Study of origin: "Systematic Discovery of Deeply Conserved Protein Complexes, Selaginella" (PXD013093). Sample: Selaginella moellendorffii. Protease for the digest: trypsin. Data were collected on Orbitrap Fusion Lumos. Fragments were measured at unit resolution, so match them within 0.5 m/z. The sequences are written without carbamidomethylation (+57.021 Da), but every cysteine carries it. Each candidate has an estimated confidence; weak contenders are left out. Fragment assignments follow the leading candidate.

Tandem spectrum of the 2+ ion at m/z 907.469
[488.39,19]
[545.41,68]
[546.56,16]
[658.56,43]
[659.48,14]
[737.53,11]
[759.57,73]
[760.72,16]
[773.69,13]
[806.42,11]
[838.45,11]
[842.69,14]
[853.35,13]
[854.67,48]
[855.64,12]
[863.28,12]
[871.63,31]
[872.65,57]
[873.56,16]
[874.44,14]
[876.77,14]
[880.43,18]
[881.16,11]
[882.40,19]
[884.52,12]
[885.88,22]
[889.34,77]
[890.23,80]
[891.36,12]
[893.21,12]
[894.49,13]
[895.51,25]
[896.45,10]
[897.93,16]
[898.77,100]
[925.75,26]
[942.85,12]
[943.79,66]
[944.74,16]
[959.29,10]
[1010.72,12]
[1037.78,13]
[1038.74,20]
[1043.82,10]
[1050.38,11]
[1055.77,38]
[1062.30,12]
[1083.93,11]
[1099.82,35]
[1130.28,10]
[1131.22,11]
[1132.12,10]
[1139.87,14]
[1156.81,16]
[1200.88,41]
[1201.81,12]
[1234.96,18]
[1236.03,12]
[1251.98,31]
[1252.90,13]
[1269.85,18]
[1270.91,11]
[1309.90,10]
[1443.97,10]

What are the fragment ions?
488.39 → y4
545.41 → y5
658.56 → y6
759.57 → y7
872.65 → y8
943.79 → y9
1099.82 → y11
1200.88 → y12
1443.97 → y14
871.63 → b8
1055.77 → b10
1156.81 → b11
1269.85 → b12
1037.78 → b10-H2O
1038.74 → b10-NH3
1309.90 → b13-NH3
898.77 → prec-H2O++
546.56 → y5 isotope
659.48 → y6 isotope
760.72 → y7 isotope
873.56 → y8 isotope
944.74 → y9 isotope
1201.81 → y12 isotope
1270.91 → b12 isotope

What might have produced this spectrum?
QIENETGVALTLGPSER (prob. 99%)